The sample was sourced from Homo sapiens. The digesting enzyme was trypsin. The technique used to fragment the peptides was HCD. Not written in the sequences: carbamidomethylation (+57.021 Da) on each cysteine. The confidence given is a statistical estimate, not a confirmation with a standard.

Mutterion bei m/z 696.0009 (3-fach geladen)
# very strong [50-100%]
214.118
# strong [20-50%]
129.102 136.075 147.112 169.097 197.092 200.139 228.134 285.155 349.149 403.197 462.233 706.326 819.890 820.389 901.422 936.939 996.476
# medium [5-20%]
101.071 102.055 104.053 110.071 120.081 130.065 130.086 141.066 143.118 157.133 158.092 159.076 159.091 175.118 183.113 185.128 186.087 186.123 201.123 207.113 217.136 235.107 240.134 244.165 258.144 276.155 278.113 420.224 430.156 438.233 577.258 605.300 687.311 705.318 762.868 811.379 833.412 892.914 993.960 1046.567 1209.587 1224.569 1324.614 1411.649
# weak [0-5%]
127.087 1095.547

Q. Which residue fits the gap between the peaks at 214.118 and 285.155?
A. The step is 71.037; alanine (A) has residue mass 71.037 and matches it.

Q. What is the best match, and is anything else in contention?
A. VNAYNLSDNVYKQDWEK
Probability correct: 99%

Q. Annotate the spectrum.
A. 147.11 y1+, 276.16 y2+, 462.23 y3+, 577.26 y4+, 705.32 y5+, 833.41 y6+, 996.48 y7+, 1095.55 y8+, 1209.59 y9+, 605.30 y9++, 1324.61 y10+, 1411.65 y11+, 706.33 y11++, 762.87 y12++, 819.89 y13++, 901.42 y14++, 936.94 y15++, 993.96 y16++, 214.12 b2+, 285.16 b3+, 129.10 y1-H2O+, 130.09 y1-NH3+, 258.14 y2-H2O+, 687.31 y5-H2O+, 811.38 y13-NH3++, 892.91 y14-NH3++, 197.09 b2-NH3+, 186.12 a2+, 158.09 NA-CO internal, 183.11 LS-H2O internal, 186.09 NA internal, 200.14 NL-CO internal, 201.12 LS internal, 207.11 AY-CO internal, 228.13 NL internal, 235.11 AY internal, 278.11 YN internal, 349.15 NAY internal, 420.22 YKQ internal, 101.07 immonium Q, 102.06 immonium E, 136.08 immonium Y, 159.09 immonium W, 820.39 y13++ isotope

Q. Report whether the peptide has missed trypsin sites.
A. 1; cleavage was missed after K12.

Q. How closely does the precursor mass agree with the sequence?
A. The error is +0.3 ppm relative to the theoretical m/z of 696.0007.